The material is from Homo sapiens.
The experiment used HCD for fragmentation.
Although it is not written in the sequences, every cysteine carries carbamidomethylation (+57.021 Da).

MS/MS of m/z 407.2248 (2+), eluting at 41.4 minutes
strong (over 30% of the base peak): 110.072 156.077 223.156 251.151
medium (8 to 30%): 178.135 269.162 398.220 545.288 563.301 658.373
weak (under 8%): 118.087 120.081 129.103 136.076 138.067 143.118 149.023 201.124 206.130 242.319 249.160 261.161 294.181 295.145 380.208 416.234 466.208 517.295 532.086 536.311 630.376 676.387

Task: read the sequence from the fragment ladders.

The precursor m/z of 407.2248 at charge 2+ translates to a neutral mass of 812.435 Da.

y series, C-terminal end first, starting from the mass of water plus a proton (19.018):
y1 156.077: +137.059 = H
y2 269.162: +113.085 = L/I
y3 416.234: +147.072 = F
y4 563.301: +147.067 = F
y5 676.387: +113.086 = L/I
Between the last y ion and the whole peptide (MH+): 137.06 = H

Start at 1.007 (a proton) and follow the b series from the N-terminus:
b2 251.151: +250.144 = a gap that could be H + L/I
b3 398.220: +147.069 = F
b4 545.288: +147.068 = F
b5 658.373: +113.085 = L/I
From the final b ion to the whole peptide (MH+ minus water): 137.06 = H

Record: peptide HIFFLH, matched; mass 812.433 Da, calculated. These steps cannot tell L from I.

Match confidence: 0.98
Interpreted peaks: {"110.07": "immonium H", "120.08": "immonium F", "138.07": "y1-H2O", "156.08": "y1", "223.16": "a2", "251.15": "b2", "261.16": "int IF", "269.16": "y2", "295.15": "int FF", "380.21": "b3-H2O", "398.22": "b3", "416.23": "y3", "517.30": "a4", "545.29": "b4", "563.30": "y4", "630.38": "a5", "658.37": "b5", "676.39": "y5"}